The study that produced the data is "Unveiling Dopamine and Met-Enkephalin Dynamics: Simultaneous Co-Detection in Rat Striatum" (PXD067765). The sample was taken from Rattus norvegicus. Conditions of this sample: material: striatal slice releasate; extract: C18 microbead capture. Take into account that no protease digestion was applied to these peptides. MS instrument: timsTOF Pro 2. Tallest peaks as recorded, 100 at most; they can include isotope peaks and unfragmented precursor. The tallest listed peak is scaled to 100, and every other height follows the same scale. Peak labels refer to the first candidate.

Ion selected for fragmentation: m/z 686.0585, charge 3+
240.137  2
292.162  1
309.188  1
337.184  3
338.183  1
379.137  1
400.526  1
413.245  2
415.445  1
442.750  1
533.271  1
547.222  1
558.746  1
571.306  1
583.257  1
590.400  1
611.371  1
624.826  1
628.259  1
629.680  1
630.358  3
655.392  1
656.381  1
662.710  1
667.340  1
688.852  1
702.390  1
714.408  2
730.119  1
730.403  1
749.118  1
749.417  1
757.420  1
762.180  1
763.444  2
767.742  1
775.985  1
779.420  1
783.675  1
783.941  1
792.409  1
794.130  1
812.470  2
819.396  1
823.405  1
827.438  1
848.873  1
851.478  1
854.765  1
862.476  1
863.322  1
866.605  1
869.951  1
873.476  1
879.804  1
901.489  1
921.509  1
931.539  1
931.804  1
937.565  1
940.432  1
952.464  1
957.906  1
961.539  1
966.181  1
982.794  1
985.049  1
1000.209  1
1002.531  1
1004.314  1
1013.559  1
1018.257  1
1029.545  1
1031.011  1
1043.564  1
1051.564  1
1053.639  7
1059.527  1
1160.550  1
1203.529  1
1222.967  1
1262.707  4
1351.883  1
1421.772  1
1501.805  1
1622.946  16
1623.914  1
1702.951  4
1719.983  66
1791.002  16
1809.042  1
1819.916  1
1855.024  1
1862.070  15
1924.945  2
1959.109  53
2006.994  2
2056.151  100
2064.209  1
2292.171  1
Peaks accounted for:
240.14  int(PAA)
309.19  a4+
337.18  b4+
338.18  b4+ iso1
630.36  b7+
667.34  int(PPVFPE)
757.42  b14++
763.44  y14++
851.48  y16-H2O++
931.54  y18++
937.57  y9-NH3+
1053.64  y10+
1262.71  y12-NH3+
1622.95  y15+
1702.95  y16-NH3+
1719.98  y16+
1791.00  y17+
1862.07  y18+
1959.11  y19+
2056.15  p+
Candidate: PPAAPPVFPEVRVRPGSVLA
ID confidence: good, 90%
Other candidates: none
PTMs: none; Molecular formula: C96H154N26O24; Theoretical neutral mass: 2055.1629 Da; Bonds covered: 9 of 19; Neutral mass: 2055.154 Da; Residues whose order the peaks leave open: F8-E10, V11-R14, P15-A20